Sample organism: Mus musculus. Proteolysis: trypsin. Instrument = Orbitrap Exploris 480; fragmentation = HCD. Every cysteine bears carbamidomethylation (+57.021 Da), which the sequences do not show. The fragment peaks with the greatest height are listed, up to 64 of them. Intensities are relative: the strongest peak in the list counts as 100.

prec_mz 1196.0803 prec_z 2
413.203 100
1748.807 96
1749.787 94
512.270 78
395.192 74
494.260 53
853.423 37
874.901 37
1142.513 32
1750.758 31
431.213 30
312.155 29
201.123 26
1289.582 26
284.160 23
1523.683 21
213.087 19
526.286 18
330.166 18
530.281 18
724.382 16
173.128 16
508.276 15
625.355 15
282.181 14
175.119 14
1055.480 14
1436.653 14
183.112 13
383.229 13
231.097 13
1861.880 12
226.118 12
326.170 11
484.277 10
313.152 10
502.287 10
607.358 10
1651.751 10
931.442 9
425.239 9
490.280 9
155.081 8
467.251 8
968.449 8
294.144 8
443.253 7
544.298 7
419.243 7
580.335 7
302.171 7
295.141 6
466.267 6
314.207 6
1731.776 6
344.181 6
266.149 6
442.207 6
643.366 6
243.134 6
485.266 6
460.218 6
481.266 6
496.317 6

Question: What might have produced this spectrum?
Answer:
* ETVTVLPGASFFSSDESFAMIR (confidence 99%)

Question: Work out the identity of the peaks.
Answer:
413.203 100 [b4-H2O]
1748.807 96 [y16]
1749.787 94 [none]
512.270 78 [b5-H2O]
395.192 74 [none]
494.260 53 [none]
853.423 37 [y7]
874.901 37 [y16++]
1142.513 32 [y10]
1750.758 31 [none]
431.213 30 [b4]
312.155 29 [b3-H2O]
201.123 26 [internal TV]
1289.582 26 [y11]
284.160 23 [none]
1523.683 21 [y13]
213.087 19 [b2-H2O]
526.286 18 [none]
330.166 18 [b3]
530.281 18 [b5]
724.382 16 [y6]
173.128 16 [internal TV-CO]
508.276 15 [none]
625.355 15 [b6-H2O]
282.181 14 [none]
175.119 14 [y1]
1055.480 14 [y9]
1436.653 14 [y12]
183.112 13 [internal TV-H2O]
383.229 13 [none]
231.097 13 [b2]
1861.880 12 [y17]
226.118 12 [internal PGA]
326.170 11 [none]
484.277 10 [none]
313.152 10 [internal PGAS]
502.287 10 [a5]
607.358 10 [none]
1651.751 10 [y15]
931.442 9 [y17++]
425.239 9 [none]
490.280 9 [y4]
155.081 8 [internal PG]
467.251 8 [none]
968.449 8 [y8]
294.144 8 [none]
443.253 7 [none]
544.298 7 [none]
419.243 7 [y3]
580.335 7 [none]
302.171 7 [a3]
295.141 6 [none]
466.267 6 [none]
314.207 6 [internal TVL]
1731.776 6 [y16-NH3]
344.181 6 [none]
266.149 6 [none]
442.207 6 [none]
643.366 6 [b6]
243.134 6 [none]
485.266 6 [none]
460.218 6 [internal PGASF]
481.266 6 [none]
496.317 6 [none]

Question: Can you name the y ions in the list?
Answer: y1, y3, y4, y6, y7, y8, y9, y10, y11, y12, y13, y15, y16 and y17.

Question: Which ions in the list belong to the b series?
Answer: b2, b3, b4, b5 and b6.

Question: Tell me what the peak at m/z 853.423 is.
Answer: m/z 853.423 corresponds to y7, i.e. the last 7 residues (ESFAMIR), charge 1+.

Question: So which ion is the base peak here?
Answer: m/z 413.203 is identified as b4-H2O, representing the first 4 residues (ETVT), charge 1+ after loss of water.